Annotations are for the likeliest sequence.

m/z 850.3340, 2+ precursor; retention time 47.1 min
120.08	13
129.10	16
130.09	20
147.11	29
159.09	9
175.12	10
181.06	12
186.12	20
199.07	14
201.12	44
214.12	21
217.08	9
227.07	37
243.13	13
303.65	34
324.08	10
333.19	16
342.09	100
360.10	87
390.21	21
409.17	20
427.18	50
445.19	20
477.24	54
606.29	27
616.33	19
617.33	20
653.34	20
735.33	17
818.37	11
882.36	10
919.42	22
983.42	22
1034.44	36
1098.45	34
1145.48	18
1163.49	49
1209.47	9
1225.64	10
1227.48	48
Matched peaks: 147.11 [y(1) +K]; 333.19 [y(2) +W]; 390.21 [y(3) +G]; 477.24 [y(4) +S]; 606.29 [y(5) +E]; 735.33 [y(6) +E]; 882.36 [y(7) +M[Oxidation]]; 983.42 [y(8) +T]; 1227.48 [y(10) +ED]; 360.10 [b(3) +EDD]; 129.10 [y(1)-H2O]; 130.09 [y(1)-NH3]; 919.42 [y(8)-CH4SO]; 1034.44 [y(9)-CH4SO]; 1163.49 [y(10)-CH4SO]; 1209.47 [y(10)-H2O]; 227.07 [b(2)-H2O]; 342.09 [b(3)-H2O]; 217.08 [a(2)]; 243.13 [internal IE]; 159.09 [imm. W]
Putative peptide: EDDIEDTM[Oxidation]EESGWK, 99%
Mods: oxidation on M8 | Precursor mass error: -1.9 ppm | Backbone bonds with an ion: 10 of 13 | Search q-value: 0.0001 | Protein: Transmembrane 9 superfamily member 4 (TM9SF4, Q92544) | Position in protein: 315-328 | Precursor neutral mass: 1698.653 Da | Residues whose order the peaks leave open: E1-D3, E5-D6

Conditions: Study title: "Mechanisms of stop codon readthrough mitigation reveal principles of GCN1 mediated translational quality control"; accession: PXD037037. Organisms in this study: Caenorhabditis elegans and Homo sapiens. The proteins had been digested by trypsin. The measurements used Q Exactive HF as the mass spectrometer and HCD for fragmentation.